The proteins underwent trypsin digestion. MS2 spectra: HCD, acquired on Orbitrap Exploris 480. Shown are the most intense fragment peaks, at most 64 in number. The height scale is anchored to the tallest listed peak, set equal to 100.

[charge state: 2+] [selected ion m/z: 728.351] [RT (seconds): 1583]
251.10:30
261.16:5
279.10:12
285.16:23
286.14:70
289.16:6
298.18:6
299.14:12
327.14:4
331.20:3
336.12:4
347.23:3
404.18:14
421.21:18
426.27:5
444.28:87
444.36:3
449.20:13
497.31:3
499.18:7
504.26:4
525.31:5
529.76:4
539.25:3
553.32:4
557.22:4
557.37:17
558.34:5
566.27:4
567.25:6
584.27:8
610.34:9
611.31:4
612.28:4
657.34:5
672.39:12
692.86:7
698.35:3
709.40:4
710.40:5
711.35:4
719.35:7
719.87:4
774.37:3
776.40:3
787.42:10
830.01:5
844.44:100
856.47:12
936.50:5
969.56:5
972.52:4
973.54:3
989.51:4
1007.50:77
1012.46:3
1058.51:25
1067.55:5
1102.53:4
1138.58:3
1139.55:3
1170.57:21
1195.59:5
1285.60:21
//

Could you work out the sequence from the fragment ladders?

The precursor ion (m/z 728.351, charge 2+) has a neutral mass of 1454.687 Da.

In the y series, reading runs from the C-terminus and begins at water plus a proton (19.018):
y(n) 347.23: +328.21 = an unassigned stretch
y(n) 444.28: +97.05 = P
y(n) 557.37: +113.09 = L/I
y(n) 672.39: +115.02 = D
y(n) 787.42: +115.03 = D
y(n) 844.44: +57.02 = G
y(n) 1007.50: +163.06 = Y
y(n) 1170.57: +163.07 = Y
y(n) 1285.60: +115.03 = D
Gap between the last y ion and the whole peptide (MH+): 170.09 = a gap that fits A + V, or G + L/I (order open)

Take a proton (1.007) as the start and read the b series from the N-terminus:
b(n) 286.14: +285.13 = a gap that fits E + R, or V + W (order open)
b(n) 449.20: +163.06 = Y

These singly charged ions give only part of the sequence: [170.09]DYYGDDLP[328.21]. L = Leu or Ile.

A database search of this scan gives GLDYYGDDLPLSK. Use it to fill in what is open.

GL weighs 170.106, for the gap of 170.09.
LSK weighs 328.211, for the gap of 328.21.
Whole peptide: calculated 1454.693 Da, measured 1454.687.

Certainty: 0.99
Marked peaks:
251.10: DY-CO internal
279.10: DY internal
286.14: b3
298.18: PLS internal
299.14: YY-CO internal
327.14: YY internal
336.12: YGD internal
347.23: y3
421.21: a4
426.27: y4-H2O
444.28: y4
449.20: b4
499.18: DYYG internal
504.26: y9++
557.37: y5
672.39: y6
719.35: parent-H2O++
787.42: y7
844.44: y8
1007.50: y9
1170.57: y10
1285.60: y11